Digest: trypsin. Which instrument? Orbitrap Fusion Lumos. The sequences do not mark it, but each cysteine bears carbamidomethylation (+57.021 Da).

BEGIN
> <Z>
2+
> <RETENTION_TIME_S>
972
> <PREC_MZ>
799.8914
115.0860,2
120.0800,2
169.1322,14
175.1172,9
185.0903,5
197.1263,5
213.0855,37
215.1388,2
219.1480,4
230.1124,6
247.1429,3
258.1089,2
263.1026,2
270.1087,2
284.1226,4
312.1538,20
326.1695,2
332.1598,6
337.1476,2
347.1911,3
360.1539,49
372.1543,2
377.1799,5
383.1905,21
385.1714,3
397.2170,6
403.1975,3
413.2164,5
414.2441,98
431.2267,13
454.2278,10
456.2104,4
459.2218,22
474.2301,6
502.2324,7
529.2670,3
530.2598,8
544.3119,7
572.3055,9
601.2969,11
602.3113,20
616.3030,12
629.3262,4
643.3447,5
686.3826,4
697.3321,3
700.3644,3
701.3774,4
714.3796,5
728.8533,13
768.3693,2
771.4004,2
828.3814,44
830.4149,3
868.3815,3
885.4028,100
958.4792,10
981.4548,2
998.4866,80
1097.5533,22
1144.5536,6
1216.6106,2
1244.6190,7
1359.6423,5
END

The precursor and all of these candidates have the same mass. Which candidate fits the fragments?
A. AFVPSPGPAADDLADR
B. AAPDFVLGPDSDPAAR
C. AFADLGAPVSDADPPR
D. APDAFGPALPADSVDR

Answer: B
Matched fragment ions of the b and y series: 1 for A, 15 for B, 1 for C and 5 for D.

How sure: confident
Peak assignments: 115.0860 -> a2+ | 120.0800 -> immonium F | 175.1172 -> y1+ | 185.0903 -> internal PD-CO | 213.0855 -> internal PD | 219.1480 -> internal FV-CO | 247.1429 -> internal FV | 263.1026 -> internal DF | 270.1087 -> internal GPD | 284.1226 -> internal APD | 337.1476 -> b4-H2O+ | 360.1539 -> internal PDF | 383.1905 -> internal LGPD | 397.2170 -> y4-NH3+ | 414.2441 -> y4+ | 459.2218 -> internal PDFV | 474.2301 -> a5+ | 502.2324 -> b5+ | 529.2670 -> y5+ | 572.3055 -> internal PDFVL | 601.2969 -> b6+ | 616.3030 -> y6+ | 629.3262 -> internal PDFVLG | 686.3826 -> a7+ | 714.3796 -> b7+ | 728.8533 -> y14++ | 771.4004 -> b8+ | 828.3814 -> y8+ | 868.3815 -> y9-NH3+ | 885.4028 -> y9+ | 981.4548 -> y10-NH3+ | 998.4866 -> y10+ | 1097.5533 -> y11+ | 1244.6190 -> y12+ | 1359.6423 -> y13+